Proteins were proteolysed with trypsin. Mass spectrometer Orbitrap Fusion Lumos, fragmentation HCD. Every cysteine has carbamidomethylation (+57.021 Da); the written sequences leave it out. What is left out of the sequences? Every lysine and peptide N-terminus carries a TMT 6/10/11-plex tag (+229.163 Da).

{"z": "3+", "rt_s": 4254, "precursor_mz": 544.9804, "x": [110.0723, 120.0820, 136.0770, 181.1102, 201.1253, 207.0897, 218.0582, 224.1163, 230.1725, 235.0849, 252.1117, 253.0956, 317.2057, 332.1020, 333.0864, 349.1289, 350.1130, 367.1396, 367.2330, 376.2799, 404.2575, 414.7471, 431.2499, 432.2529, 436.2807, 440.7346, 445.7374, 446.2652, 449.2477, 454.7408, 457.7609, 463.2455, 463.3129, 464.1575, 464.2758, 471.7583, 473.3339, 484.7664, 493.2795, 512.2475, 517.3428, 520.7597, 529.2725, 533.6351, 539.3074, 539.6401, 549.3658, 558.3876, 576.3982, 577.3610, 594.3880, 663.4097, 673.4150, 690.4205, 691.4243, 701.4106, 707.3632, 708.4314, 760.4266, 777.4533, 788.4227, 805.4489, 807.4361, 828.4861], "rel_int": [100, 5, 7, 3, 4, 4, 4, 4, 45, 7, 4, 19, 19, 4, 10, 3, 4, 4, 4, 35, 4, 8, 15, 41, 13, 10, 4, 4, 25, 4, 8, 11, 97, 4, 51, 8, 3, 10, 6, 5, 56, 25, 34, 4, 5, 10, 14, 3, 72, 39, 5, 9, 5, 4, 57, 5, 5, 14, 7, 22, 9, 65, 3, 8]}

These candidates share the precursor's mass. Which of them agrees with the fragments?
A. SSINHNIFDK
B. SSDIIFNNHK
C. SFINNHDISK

Answer: C

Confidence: 99%
Peak assignments:
110.0723  immonium H
120.0820  immonium F
201.1253  internal IS
224.1163  internal NH-CO
230.1725  tag ion
252.1117  internal NH
253.0956  internal HD
317.2057  b1
367.1396  internal NHD
376.2799  y1
414.7471  y5^2
436.2807  a2
446.2652  b2-H2O
463.2455  b6-NH3^2
463.3129  y2
464.2758  b2
471.7583  b6^2
520.7597  b7-NH3^2
529.2725  b7^2
539.3074  precursor-NH3^3
549.3658  a3
558.3876  y3-H2O
576.3982  y3
577.3610  b3
673.4150  y4-H2O
691.4243  y4
777.4533  a5
788.4227  b5-NH3
805.4489  b5
828.4861  y5